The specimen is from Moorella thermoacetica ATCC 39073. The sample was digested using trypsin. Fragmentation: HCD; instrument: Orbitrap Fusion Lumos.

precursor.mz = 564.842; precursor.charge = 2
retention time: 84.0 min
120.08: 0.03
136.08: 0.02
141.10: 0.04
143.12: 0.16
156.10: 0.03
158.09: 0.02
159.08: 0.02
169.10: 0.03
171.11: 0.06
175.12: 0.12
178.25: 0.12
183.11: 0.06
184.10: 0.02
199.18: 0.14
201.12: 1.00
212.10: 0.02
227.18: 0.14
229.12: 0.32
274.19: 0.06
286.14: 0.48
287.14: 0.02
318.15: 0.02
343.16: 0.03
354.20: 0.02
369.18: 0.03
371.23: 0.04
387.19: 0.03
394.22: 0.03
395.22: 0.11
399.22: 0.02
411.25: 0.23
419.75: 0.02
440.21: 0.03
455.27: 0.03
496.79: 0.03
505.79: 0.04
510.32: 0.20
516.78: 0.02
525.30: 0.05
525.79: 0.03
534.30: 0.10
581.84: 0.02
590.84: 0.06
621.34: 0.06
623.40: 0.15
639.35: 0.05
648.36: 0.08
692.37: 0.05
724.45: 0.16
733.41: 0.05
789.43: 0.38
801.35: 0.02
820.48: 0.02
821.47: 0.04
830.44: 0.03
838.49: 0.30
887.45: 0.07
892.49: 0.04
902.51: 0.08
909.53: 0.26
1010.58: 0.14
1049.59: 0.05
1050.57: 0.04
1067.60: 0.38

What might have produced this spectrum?
  LIIPAFAVER, probability 99%

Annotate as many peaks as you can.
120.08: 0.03 immonium F
136.08: 0.02 ?
141.10: 0.04 ?
143.12: 0.16 ?
156.10: 0.03 ?
158.09: 0.02 y1-NH3
159.08: 0.02 ?
169.10: 0.03 ?
171.11: 0.06 ?
175.12: 0.12 y1
178.25: 0.12 ?
183.11: 0.06 ?
184.10: 0.02 ?
199.18: 0.14 a2
201.12: 1.00 ?
212.10: 0.02 ?
227.18: 0.14 b2
229.12: 0.32 ?
274.19: 0.06 ?
286.14: 0.48 ?
287.14: 0.02 y2-NH3
318.15: 0.02 ?
343.16: 0.03 ?
354.20: 0.02 ?
369.18: 0.03 ?
371.23: 0.04 ?
387.19: 0.03 ?
394.22: 0.03 ?
395.22: 0.11 y7++
399.22: 0.02 ?
411.25: 0.23 ?
419.75: 0.02 ?
440.21: 0.03 ?
455.27: 0.03 ?
496.79: 0.03 ?
505.79: 0.04 ?
510.32: 0.20 ?
516.78: 0.02 ?
525.30: 0.05 ?
525.79: 0.03 ?
534.30: 0.10 ?
581.84: 0.02 ?
590.84: 0.06 ?
621.34: 0.06 y5
623.40: 0.15 ?
639.35: 0.05 ?
648.36: 0.08 ?
692.37: 0.05 y6
724.45: 0.16 ?
733.41: 0.05 ?
789.43: 0.38 y7
801.35: 0.02 ?
820.48: 0.02 ?
821.47: 0.04 ?
830.44: 0.03 ?
838.49: 0.30 ?
887.45: 0.07 ?
892.49: 0.04 ?
902.51: 0.08 y8
909.53: 0.26 ?
1010.58: 0.14 ?
1049.59: 0.05 ?
1050.57: 0.04 ?
1067.60: 0.38 ?

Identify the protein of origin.
RNA-metabolising metallo-beta-lactamase (Moth_1187, Q2RJ88), residues 244 to 253 (not unique: other genes encoding it, 3).